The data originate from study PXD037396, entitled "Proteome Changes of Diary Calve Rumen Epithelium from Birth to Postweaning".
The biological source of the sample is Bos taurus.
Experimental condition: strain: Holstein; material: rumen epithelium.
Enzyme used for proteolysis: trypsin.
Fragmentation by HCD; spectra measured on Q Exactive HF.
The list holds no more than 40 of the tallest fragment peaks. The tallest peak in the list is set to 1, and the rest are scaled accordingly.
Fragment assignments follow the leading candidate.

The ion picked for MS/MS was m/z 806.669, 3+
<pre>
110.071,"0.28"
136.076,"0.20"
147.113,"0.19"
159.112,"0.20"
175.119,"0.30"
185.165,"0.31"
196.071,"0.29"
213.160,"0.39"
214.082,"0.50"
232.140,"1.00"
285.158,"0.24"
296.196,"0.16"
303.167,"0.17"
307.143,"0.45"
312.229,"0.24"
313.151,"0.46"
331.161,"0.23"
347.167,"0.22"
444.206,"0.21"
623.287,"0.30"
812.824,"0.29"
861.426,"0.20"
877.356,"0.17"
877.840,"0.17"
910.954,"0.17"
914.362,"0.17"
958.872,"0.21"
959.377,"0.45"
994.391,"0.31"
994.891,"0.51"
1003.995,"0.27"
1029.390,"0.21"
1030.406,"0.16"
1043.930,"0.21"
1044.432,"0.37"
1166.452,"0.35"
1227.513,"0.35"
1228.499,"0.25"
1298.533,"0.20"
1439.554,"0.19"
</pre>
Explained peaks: 110.071 = imm. H; 136.076 = imm. Y; 147.113 = y1; 214.082 = b3-H2O; 303.167 = a4; 307.143 = y2; 313.151 = b4-H2O; 331.161 = b4; 444.206 = y3; 877.840 = y13++; 914.362 = y6; 959.377 = y14++; 994.891 = y15++; 1029.390 = y7; 1044.432 = y16++; 1166.452 = y8; 1439.554 = y10
Assignment: GSSVVAYEGQ(deam)SWHDYC(cam)FHC(cam)K, probability 40%; alternatively GSSVVAYEGQSWHDYC(cam)FHC(cam)K selected as M+1, probability 30%
The extra dalton could be deamidation or an isotope peak.
Precursor neutral mass: 2416.985 Da